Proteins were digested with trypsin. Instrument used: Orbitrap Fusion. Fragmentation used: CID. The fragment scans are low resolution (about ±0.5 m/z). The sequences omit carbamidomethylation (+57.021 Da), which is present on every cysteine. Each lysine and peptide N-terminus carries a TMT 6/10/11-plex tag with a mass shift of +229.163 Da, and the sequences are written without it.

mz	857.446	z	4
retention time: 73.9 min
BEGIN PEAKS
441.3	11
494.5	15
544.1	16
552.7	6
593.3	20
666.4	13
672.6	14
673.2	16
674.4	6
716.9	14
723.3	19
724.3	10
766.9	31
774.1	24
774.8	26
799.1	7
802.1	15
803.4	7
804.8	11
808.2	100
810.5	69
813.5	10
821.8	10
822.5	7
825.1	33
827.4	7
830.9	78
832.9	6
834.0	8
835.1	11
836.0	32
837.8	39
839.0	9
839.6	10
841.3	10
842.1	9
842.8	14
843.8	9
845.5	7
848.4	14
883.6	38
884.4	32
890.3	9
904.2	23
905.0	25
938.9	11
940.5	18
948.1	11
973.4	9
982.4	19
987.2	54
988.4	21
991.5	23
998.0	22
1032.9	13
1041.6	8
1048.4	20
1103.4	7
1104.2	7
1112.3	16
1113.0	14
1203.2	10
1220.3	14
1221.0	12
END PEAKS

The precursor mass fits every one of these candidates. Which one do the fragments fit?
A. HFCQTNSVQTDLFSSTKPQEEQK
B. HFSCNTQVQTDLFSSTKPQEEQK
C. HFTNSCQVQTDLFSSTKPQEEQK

Answer: A, HFCQTNSVQTDLFSSTKPQEEQK. Matched b and y ions by option: 28 for A, 25 for B and 25 for C.

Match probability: 0.99
Matched peaks:
* 890.3 = y5
* 987.2 = y6
* 494.5 = y6(2+)
* 766.9 = y9(2+)
* 810.5 = y10(2+)
* 940.5 = y12(2+)
* 998.0 = y13(2+)
* 1048.4 = y14(2+)
* 1113.0 = y15(2+)
* 552.7 = b7(2+)
* 666.4 = b9(2+)
* 716.9 = b10(2+)
* 830.9 = b12(2+)
* 948.1 = b14(2+)
* 991.5 = b15(2+)
* 1221.0 = b17(2+)
* 988.4 = y6 13C